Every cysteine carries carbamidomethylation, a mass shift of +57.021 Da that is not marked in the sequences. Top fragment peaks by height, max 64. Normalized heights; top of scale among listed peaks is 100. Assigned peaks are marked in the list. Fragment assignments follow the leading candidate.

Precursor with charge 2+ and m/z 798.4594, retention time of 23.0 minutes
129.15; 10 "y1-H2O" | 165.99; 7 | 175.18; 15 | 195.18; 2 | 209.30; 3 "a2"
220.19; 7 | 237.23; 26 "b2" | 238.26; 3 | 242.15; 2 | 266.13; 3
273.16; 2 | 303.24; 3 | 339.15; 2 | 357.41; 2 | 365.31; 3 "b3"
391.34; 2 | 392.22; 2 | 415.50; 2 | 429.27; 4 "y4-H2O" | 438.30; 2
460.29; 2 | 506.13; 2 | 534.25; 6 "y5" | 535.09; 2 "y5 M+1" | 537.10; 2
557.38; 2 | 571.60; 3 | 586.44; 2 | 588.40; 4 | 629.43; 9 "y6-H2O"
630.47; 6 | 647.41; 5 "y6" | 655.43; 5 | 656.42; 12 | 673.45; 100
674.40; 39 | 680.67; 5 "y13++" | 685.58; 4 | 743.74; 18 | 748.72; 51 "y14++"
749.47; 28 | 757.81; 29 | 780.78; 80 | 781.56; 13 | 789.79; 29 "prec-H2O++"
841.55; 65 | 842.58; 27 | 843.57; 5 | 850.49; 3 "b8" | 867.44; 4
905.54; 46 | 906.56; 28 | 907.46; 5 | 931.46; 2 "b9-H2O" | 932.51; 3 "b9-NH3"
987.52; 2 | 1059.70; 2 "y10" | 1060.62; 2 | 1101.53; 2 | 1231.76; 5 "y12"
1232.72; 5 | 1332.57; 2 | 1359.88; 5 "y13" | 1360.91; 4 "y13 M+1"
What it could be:
1. VHKGDTVLVISGKDK (almost certain)
Mods: none; Molecular formula: C70H122N20O22; Mass error: -0.0 ppm; Intensity explained: 23%; Backbone bonds with an ion: 7 of 14; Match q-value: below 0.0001; Protein: Large ribosomal subunit protein uL24 (rplX, A0QSG0); Residues: 3-17; Protein's organism: Mycolicibacterium smegmatis; Measured neutral mass: 1594.904 Da; Stretches of unproven order: G4-D5, T6-L8, S11-K15

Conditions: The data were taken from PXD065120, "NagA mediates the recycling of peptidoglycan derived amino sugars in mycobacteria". The sample derives from Mycolicibacterium smegmatis. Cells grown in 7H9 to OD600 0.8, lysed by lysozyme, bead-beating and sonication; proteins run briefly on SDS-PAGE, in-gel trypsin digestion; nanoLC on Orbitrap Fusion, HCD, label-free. Digest: trypsin. The mass spectrometer was Orbitrap Fusion. Fragment tolerance: 0.5 m/z.